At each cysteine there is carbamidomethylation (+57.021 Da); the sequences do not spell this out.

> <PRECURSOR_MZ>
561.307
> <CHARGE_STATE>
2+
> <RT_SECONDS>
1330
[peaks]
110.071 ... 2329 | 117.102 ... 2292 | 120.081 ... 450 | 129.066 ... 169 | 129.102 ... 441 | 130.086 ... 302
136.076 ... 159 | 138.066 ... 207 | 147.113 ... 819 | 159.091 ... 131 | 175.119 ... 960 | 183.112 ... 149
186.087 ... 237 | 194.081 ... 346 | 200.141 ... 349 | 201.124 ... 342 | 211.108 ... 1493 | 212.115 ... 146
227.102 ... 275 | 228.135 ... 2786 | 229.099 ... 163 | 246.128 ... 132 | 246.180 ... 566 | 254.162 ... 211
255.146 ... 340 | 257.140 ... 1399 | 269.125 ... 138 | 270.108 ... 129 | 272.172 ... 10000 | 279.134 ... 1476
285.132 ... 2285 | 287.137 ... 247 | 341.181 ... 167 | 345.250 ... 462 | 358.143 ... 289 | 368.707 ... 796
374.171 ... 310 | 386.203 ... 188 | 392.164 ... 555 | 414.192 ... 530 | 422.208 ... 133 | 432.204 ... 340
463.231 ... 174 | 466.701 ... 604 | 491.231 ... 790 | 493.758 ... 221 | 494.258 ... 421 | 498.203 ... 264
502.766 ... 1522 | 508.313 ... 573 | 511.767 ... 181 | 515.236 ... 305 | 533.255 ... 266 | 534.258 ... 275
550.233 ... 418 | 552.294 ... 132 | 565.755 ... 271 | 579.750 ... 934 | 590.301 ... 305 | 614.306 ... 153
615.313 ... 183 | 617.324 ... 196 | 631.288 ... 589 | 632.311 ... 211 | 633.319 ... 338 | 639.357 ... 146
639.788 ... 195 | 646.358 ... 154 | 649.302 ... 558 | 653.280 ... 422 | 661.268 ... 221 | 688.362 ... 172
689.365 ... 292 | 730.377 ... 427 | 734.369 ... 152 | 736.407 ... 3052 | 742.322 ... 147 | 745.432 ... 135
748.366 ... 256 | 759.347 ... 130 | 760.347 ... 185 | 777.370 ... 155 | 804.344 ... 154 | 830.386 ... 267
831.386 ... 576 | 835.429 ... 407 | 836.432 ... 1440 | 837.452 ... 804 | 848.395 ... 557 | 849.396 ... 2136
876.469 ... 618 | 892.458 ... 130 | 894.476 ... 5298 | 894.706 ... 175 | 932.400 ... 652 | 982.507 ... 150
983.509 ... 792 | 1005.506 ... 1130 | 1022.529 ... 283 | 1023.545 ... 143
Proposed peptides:
#1 VQGTPMYVVK	very high
Modifications: none
Theoretical neutral mass: 1120.5951 Da
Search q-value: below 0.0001
Annotated peaks: y1-H2O (129.10) | y1-NH3 (130.09) | immonium Y (136.08) | y1 (147.11) | a2 (200.14) | b2-NH3 (211.11) | b2 (228.14) | y2 (246.18) | int QGT-H2O (269.13) | int QGT (287.14) | y3 (345.25) | y6++ (368.71) | b4 (386.20) | int PMY (392.16) | int PMYV (491.23) | y9-H2O++ (502.77) | y4 (508.31) | y9++ (511.77) | precursor-H2O++ (552.29) | int PMYVV (590.30) | b6 (614.31) | y5 (639.36) | y6 (736.41) | b7-H2O (759.35) | b7-NH3 (760.35) | b7 (777.37) | y7 (837.45) | y8-H2O (876.47) | y8 (894.48) | y9-NH3 (1005.51) | y9 (1022.53)
Probably mixed in: HFFTVTDPR [z=2] - y1 (175.12) | y2 (272.17) | b2 (285.13) | b3 (432.20) | b4 (533.26) | y6 (688.36) | y7 (835.43) | b7 (848.40)

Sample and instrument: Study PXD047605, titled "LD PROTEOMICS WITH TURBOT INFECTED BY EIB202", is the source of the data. The sample is from Scophthalmus maximus. Sample conditions: material: liver lipid droplets; time: 48 hours post-injection; treatment: PBS injection (control). The proteins underwent trypsin digestion. Recorded with HCD fragmentation (instrument: Q Exactive HF).